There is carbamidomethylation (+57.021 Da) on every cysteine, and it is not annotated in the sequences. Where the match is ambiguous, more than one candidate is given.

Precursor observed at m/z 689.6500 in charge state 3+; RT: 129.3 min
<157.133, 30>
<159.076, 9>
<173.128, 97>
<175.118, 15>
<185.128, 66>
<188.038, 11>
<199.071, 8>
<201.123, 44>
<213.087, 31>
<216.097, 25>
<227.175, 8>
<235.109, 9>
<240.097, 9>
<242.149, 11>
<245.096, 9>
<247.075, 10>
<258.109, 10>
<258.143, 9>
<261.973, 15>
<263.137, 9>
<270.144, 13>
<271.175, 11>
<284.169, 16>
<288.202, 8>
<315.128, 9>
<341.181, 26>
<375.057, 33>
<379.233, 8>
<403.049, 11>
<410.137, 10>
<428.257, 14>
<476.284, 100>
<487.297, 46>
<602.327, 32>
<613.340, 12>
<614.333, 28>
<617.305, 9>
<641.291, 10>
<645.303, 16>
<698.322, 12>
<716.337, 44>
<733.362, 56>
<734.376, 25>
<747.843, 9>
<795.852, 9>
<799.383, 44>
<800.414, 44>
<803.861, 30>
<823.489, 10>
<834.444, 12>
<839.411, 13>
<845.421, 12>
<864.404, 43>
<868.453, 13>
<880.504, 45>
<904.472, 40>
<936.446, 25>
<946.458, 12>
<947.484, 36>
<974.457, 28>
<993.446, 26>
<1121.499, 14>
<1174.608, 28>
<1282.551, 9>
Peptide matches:
1. EREMVATQ[+0.9840]QEMMDAQLR: low
2. EREMVATQQEMMDAQLR as its M+1 isotope: low
3. EREMVATQQ[+0.9840]EMMDAQLR: very low
Protein's organism: Homo sapiens
Fragment annotation for the first candidate: y1 +R at 175.118, y2 +L at 288.202, y4 +AQ at 487.297, y5 +D at 602.327, y6 +M at 733.362, y7 +M at 864.404, y8 +E at 993.446, y9 +Q at 1121.499, b5 at 645.303, b6 +A at 716.337, y2-NH3 at 271.175, b6-H2O at 698.322, a5 at 617.305, internal DAQ at 315.128

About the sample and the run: The sample under study is from Homo sapiens. Sample conditions: material: eutopic endometrial stromal cells; method: SILAC spike-in standard, Q Exactive LC-MS/MS. Proteolytic enzyme: trypsin. Dissociation method: HCD.